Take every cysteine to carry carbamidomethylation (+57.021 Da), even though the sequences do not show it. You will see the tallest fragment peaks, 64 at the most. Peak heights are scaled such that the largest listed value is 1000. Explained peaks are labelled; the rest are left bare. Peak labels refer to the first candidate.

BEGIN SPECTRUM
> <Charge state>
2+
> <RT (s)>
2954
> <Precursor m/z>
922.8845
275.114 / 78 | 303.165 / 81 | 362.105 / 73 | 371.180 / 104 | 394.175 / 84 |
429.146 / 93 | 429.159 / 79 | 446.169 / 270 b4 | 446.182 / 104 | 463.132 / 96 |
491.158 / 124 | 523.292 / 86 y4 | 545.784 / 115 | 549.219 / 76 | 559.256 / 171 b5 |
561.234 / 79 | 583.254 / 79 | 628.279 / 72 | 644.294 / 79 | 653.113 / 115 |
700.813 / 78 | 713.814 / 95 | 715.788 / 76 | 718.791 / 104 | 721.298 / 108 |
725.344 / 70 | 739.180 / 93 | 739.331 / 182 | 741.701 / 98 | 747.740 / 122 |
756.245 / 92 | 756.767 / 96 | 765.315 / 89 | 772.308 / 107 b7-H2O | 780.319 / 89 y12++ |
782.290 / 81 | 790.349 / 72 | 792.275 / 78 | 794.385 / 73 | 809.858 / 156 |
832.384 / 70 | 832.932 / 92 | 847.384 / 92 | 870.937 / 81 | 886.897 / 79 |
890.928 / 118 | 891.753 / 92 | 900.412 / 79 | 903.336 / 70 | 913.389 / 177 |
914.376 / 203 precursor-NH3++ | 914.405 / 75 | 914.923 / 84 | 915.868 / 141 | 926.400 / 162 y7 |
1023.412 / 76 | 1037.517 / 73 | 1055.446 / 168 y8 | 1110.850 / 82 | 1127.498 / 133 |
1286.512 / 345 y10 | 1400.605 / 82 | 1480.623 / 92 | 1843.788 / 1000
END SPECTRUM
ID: GDLCLCAEENCTFQK, 0.90
Precursor error: +0.3 ppm
Matched intensity: 21%
Residues whose order the peaks leave open: G1-L3, C6-A7, E9-C11, T12-K15

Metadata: The proteins were cleaved with trypsin. The instrument in this experiment was timsTOF Pro.